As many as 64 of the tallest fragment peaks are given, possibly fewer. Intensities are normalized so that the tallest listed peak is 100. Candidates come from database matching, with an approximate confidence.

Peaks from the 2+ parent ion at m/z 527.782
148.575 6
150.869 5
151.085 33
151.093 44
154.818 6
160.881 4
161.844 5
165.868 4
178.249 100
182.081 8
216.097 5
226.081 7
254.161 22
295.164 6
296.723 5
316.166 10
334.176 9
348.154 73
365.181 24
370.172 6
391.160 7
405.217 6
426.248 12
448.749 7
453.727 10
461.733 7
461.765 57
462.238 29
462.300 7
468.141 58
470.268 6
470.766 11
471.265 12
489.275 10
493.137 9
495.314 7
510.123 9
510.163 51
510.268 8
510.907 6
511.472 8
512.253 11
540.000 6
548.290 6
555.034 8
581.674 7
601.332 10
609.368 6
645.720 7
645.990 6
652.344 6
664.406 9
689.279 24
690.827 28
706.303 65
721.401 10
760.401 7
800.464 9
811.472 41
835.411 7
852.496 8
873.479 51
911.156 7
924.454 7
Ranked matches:
* NEFGKALLY	0.99
Chemical formula: C50H75N11O14 | Monoisotopic mass: 1053.5495 Da | Share of listed intensity explained: 18% | Cleavages seen: 5 of 8 | Source protein: Zinc finger protein 1 homolog (ZFP1, Q6P2D0) | Protein's organism: Homo sapiens | Precursor neutral mass: 1053.549 Da
Peaks accounted for: y1 = 182.08 | a2 = 216.10 | b2-18 = 226.08 | y2 = 295.16 | b3 = 391.16 | y8-17^2+ = 462.24 | y8^2+ = 470.77 | y8^2+ 13C = 471.27 | y6 = 664.41 | b7 = 760.40 | y7 = 811.47 | b8 = 873.48

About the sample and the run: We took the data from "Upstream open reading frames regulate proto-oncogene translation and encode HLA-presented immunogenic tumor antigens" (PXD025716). Sample origin: Homo sapiens. The sample: material: CD34-enriched hematopoietic progenitor cells from mobilized blood; clinical group: benign (no hematological malignancy); extract: HLA class I peptides (W6/32 immunoaffinity); method: nano-LC-MS/MS, Orbitrap Fusion Lumos, CID, positive. The experiment did not involve protease digestion of the sample. Fragmentation mode: CID.